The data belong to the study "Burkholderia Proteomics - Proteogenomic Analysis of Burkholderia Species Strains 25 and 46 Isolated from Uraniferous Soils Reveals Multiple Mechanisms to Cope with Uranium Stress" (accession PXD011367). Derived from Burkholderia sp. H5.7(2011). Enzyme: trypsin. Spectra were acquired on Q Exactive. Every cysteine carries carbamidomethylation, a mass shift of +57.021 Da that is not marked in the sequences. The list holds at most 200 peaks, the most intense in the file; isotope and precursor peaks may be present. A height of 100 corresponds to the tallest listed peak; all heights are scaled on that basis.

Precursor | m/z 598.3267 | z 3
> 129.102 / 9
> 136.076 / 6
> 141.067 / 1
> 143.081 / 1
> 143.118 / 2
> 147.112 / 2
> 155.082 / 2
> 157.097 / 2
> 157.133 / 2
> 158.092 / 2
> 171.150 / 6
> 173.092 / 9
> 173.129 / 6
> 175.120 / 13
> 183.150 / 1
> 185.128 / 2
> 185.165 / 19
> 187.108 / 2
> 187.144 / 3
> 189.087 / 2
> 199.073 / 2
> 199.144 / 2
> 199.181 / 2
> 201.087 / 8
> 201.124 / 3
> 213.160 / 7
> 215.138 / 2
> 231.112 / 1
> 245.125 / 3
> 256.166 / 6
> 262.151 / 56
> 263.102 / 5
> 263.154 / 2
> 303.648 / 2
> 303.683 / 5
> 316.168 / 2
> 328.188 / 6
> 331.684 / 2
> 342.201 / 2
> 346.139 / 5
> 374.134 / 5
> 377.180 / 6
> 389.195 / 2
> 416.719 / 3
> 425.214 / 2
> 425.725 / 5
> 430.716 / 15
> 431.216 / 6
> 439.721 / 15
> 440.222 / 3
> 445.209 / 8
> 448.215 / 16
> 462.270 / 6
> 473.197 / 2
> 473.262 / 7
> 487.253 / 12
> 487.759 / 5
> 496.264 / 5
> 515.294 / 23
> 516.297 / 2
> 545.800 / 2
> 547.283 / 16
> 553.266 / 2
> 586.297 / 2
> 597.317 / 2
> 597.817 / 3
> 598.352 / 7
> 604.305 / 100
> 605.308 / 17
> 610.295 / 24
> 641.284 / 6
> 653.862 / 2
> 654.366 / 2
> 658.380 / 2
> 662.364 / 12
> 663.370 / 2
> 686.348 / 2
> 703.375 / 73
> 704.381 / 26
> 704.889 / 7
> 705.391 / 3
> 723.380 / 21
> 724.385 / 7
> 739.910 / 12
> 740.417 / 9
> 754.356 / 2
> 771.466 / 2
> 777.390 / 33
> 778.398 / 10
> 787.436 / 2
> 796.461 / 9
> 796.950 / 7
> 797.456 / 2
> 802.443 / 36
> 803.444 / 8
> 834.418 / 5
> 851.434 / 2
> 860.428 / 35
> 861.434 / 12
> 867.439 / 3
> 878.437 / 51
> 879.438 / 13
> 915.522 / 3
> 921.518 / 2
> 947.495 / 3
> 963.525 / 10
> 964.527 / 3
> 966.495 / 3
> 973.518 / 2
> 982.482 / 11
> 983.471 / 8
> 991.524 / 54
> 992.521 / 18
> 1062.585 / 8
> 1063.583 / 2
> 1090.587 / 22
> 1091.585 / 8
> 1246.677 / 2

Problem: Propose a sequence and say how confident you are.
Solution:
#1 RASSIFDTLVVGVADSR, 99%

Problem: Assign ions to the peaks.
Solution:
175.120,y1
262.151,y2
377.180,y3
448.215,y4
547.283,y5
604.305,y6
703.375,y7
802.443,y8
915.522,y9
158.092,b3++
515.294,b5
662.364,b6
331.684,b6++
777.390,b7
389.195,b7++
878.437,b8
439.721,b8++
991.524,b9
496.264,b9++
1090.587,b10
545.800,b10++
1246.677,b12
245.125,y2-NH3
586.297,y6-H2O
686.348,y7-NH3
860.428,b8-H2O
430.716,b8-H2O++
973.518,b9-H2O
963.525,a9
129.102,VG-CO internal
157.097,VG internal
171.150,VV-CO internal
173.129,SI-CO internal
185.165,LV-CO internal
187.144,TL-CO internal
199.144,VV internal
201.124,SI internal
213.160,LV internal
215.138,TL internal
256.166,VVG internal
263.102,FD internal
263.154,y2 13C
431.216,b8-H2O++ 13C
440.222,b8++ 13C
516.297,b5 13C
605.308,y6 13C
663.370,b6 13C
704.381,y7 13C
705.391,y7 13C2
778.398,b7 13C
803.444,y8 13C
861.434,b8-H2O 13C
879.438,b8 13C
964.527,a9 13C
992.521,b9 13C
1091.585,b10 13C

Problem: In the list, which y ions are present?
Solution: y1, y2, y3, y4, y5, y6, y7, y8 and y9.

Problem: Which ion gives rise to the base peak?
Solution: The peak at m/z 604.305 is the ion y6, which here means the last 6 residues (GVADSR), charge 1+.

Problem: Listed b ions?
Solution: b3, b5, b6, b7, b8, b9, b10 and b12.